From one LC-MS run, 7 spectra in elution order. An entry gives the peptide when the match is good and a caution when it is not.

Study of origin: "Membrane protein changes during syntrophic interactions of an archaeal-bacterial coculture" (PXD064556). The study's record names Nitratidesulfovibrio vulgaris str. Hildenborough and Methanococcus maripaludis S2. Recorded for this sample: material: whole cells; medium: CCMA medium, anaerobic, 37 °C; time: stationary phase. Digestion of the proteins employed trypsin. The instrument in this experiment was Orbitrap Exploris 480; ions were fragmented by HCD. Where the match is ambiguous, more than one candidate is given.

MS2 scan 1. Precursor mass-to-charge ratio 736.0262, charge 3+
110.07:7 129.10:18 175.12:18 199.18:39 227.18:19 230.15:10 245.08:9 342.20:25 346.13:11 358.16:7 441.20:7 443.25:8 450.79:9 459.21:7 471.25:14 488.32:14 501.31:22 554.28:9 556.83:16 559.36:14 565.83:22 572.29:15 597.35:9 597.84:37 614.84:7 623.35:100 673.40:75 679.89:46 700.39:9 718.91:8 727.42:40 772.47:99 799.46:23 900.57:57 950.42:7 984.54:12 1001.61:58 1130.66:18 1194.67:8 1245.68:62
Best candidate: TREGN[Deamidated]DLYHEMKDAGVLEK
Probability correct: 0.25
Runners-up: TDLEIQYETLSEEMTYLK, probability 0.20
Precursor neutral mass: 2205.057 Da
Fragment annotation (best match):
110.07 7 imm. H
129.10 18 y(1)-H2O
175.12 18 ?
199.18 39 ?
227.18 19 ?
230.15 10 ?
245.08 9 ?
342.20 25 ?
346.13 11 ?
358.16 7 ?
441.20 7 ?
443.25 8 ?
450.79 9 ?
459.21 7 ?
471.25 14 ?
488.32 14 ?
501.31 22 ?
554.28 9 ?
556.83 16 ?
559.36 14 ?
565.83 22 ?
572.29 15 ?
597.35 9 ?
597.84 37 ?
614.84 7 ?
623.35 100 ?
673.40 75 ?
679.89 46 ?
700.39 9 ?
718.91 8 ?
727.42 40 ?
772.47 99 ?
799.46 23 ?
900.57 57 ?
950.42 7 b(8)
984.54 12 ?
1001.61 58 ?
1130.66 18 ?
1194.67 8 ?
1245.68 62 ?

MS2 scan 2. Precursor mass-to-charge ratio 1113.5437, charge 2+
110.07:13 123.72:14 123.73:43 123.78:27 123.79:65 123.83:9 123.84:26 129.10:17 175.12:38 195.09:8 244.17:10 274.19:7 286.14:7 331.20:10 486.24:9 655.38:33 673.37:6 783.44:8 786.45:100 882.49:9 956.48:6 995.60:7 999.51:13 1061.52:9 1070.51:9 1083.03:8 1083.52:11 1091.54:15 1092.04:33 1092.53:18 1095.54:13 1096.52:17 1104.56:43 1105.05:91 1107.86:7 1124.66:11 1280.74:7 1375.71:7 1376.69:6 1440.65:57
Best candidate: not identified
Precursor neutral mass: 2225.073 Da

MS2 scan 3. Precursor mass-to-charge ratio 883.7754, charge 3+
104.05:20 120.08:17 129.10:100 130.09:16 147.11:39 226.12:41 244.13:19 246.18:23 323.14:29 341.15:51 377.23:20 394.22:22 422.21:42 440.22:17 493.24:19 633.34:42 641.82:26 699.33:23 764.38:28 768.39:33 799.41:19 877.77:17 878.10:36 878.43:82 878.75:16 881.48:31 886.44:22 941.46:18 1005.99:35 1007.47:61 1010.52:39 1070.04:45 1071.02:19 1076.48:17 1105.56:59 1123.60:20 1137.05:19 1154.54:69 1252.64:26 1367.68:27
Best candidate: DGVS[Dehydrated]VAKEIELEDKFENMGAQMVK
Probability correct: 0.50
Runners-up: D[Dehydrated]GVSVAKEIELEDKFENMGAQMVK, probability 0.35
Protein match: Chaperonin GroEL (groEL, Q72AL6); Precursor neutral mass: 2648.304 Da
Fragment annotation (best match):
104.05 20 imm. M
120.08 17 imm. F
129.10 100 y(1)-H2O
130.09 16 y(1)-NH3
147.11 39 y(1)
226.12 41 int. GVS[Dehydrated]
244.13 19 a(3)
246.18 23 y(2)
323.14 29 b(4)-H2O
341.15 51 b(4)
377.23 20 y(3)
394.22 22 ?
422.21 42 b(5)-H2O
440.22 17 b(5)
493.24 19 b(6)-H2O
633.34 42 y(6)
641.82 26 y(11)^2+
699.33 23 y(12)^2+
764.38 28 y(7)
768.39 33 b(8)
799.41 19 ?
877.77 17 precursor-H2O^3+
878.10 36 precursor-NH3^3+
878.43 82 y(8)
878.75 16 ?
881.48 31 b(9)
886.44 22 b(16)^2+
941.46 18 y(16)^2+
1005.99 35 y(17)^2+
1007.47 61 y(9)
1010.52 39 b(10)
1070.04 45 y(18)^2+
1071.02 19 ?
1076.48 17 ?
1105.56 59 y(19)^2+
1123.60 20 b(11)
1137.05 19 b(21)^2+
1154.54 69 y(10)
1252.64 26 ?
1367.68 27 b(13)

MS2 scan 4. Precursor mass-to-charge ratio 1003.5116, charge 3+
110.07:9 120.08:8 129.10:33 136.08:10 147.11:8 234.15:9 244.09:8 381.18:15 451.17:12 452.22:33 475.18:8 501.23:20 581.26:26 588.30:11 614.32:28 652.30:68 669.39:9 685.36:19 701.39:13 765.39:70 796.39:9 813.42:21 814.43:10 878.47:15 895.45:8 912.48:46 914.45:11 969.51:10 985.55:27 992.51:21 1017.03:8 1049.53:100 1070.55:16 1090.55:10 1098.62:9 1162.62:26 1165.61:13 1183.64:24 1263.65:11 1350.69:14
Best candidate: DQKEIAQVGTISANSDSTIGNIIAEAM[Oxidation]SK via the M+1 peak
Probability correct: 0.95
Bond coverage: 21 of 28; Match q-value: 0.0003; Protein match: Chaperonin GroEL (groEL, Q72AL6); Precursor neutral mass: 3007.513 Da (M+1 peak); Residues whose order the peaks leave open: D1-Q2, K3-E4, S12-D16, S17-T18
Fragment annotation:
110.07 9 ?
120.08 8 ?
129.10 33 y(1)-H2O
136.08 10 ?
147.11 8 y(1)
234.15 9 y(2)
244.09 8 b(2)
381.18 15 y(3)
451.17 12 ?
452.22 33 y(4)
475.18 8 ?
501.23 20 b(4)
581.26 26 y(5)
588.30 11 y(6)-CH4SO
614.32 28 b(5)
652.30 68 y(6)
669.39 9 ?
685.36 19 b(6)
701.39 13 y(7)-CH4SO
765.39 70 y(7)
796.39 9 b(7)-NH3
813.42 21 b(7)
814.43 10 ?
878.47 15 y(8)
895.45 8 b(8)-NH3
912.48 46 b(8)
914.45 11 b(18)-H2O^2+
969.51 10 b(9)
985.55 27 ?
992.51 21 y(9)
1017.03 8 ?
1049.53 100 y(10)
1070.55 16 b(10)
1090.55 10 ?
1098.62 9 y(11)-CH4SO
1162.62 26 y(11)
1165.61 13 ?
1183.64 24 b(11)
1263.65 11 ?
1350.69 14 y(13)

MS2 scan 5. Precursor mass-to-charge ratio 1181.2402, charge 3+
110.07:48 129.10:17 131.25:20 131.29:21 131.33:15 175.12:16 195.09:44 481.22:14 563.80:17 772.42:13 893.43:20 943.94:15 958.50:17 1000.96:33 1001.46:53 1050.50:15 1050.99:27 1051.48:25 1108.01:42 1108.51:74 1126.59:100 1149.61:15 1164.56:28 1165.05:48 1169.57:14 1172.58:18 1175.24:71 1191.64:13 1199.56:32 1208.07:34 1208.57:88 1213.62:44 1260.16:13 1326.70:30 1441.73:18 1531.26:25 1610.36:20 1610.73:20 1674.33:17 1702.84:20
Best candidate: HGQSAWNLEN[Deamidated]RFTGWTDVDLSPAGEAEALAAAR
Probability correct: 0.55
Runners-up: HGQSAWN[Deamidated]LENRFTGWTDVDLSPAGEAEALAAAR, probability 0.25; HGQSAWNLENRFTGWTDVDLSPAGEAEALAAAR via the M+1 peak, probability 0.05
Protein match: 2,3-bisphosphoglycerate-dependent phosphoglycerate mutase (gpmA, Q727C0); Precursor neutral mass: 3540.699 Da
Fragment annotation (best match):
110.07 48 imm. H
129.10 17 ?
131.25 20 ?
131.29 21 ?
131.33 15 ?
175.12 16 y(1)
195.09 44 b(2)
481.22 14 b(5)
563.80 17 y(12)^2+
772.42 13 y(8)
893.43 20 b(15)^2+
943.94 15 b(16)^2+
958.50 17 y(10)
1000.96 33 ?
1001.46 53 b(17)^2+
1050.50 15 ?
1050.99 27 b(18)^2+
1051.48 25 ?
1108.01 42 ?
1108.51 74 b(19)^2+
1126.59 100 y(12)
1149.61 15 ?
1164.56 28 ?
1165.05 48 b(20)^2+
1169.57 14 ?
1172.58 18 ?
1175.24 71 precursor-H2O^3+
1191.64 13 ?
1199.56 32 b(21)-H2O^2+
1208.07 34 ?
1208.57 88 b(21)^2+
1213.62 44 y(13)
1260.16 13 ?
1326.70 30 y(14)
1441.73 18 y(15)
1531.26 25 y(28)^2+
1610.36 20 ?
1610.73 20 ?
1674.33 17 y(31)^2+
1702.84 20 y(32)^2+

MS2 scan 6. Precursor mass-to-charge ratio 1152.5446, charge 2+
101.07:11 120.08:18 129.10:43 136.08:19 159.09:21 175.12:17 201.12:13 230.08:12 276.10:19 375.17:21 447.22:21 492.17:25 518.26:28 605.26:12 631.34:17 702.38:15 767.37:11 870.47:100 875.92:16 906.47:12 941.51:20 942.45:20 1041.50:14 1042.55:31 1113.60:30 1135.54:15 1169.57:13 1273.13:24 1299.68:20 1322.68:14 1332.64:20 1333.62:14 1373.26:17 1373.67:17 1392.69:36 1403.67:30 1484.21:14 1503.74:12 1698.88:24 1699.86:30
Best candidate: none found
Precursor neutral mass: 2303.075 Da

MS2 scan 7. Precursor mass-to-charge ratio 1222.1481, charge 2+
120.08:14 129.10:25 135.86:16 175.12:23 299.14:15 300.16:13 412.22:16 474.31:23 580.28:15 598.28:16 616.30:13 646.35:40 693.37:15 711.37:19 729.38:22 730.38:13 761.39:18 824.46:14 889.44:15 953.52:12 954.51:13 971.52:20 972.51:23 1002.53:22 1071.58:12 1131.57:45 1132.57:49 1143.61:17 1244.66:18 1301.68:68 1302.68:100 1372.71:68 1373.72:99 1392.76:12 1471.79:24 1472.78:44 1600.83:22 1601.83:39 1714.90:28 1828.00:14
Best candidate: AGSTIGELLEVAGIELQDGDTVVR via the M+1 peak
Probability correct: 0.99
Bond coverage: 14 of 23; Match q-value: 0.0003; Protein match: Electron transport complex protein RnfC, putative (DVU_2792, Q727R3); Precursor neutral mass: 2442.282 Da (M+1 peak); Residues whose order the peaks leave open: A1-E7, G19-D20, T21-V23
Fragment annotation:
120.08 14 ?
129.10 25 ?
135.86 16 ?
175.12 23 y(1)
299.14 15 b(4)-H2O
300.16 13 int. IGE
412.22 16 b(5)-H2O
474.31 23 y(4)
580.28 15 ?
598.28 16 ?
616.30 13 b(7)
646.35 40 y(6)
693.37 15 ?
711.37 19 b(8)-H2O
729.38 22 b(8)
730.38 13 ?
761.39 18 y(7)
824.46 14 b(9)-H2O
889.44 15 y(8)
953.52 12 ?
954.51 13 ?
971.52 20 b(10)
972.51 23 b(10) M+1
1002.53 22 y(9)
1071.58 12 ?
1131.57 45 y(10)
1132.57 49 y(10) M+1
1143.61 17 ?
1244.66 18 y(11)
1301.68 68 y(12)
1302.68 100 y(12) M+1
1372.71 68 y(13)
1373.72 99 y(13) M+1
1392.76 12 ?
1471.79 24 y(14)
1472.78 44 y(14) M+1
1600.83 22 y(15)
1601.83 39 y(15) M+1
1714.90 28 ?
1828.00 14 ?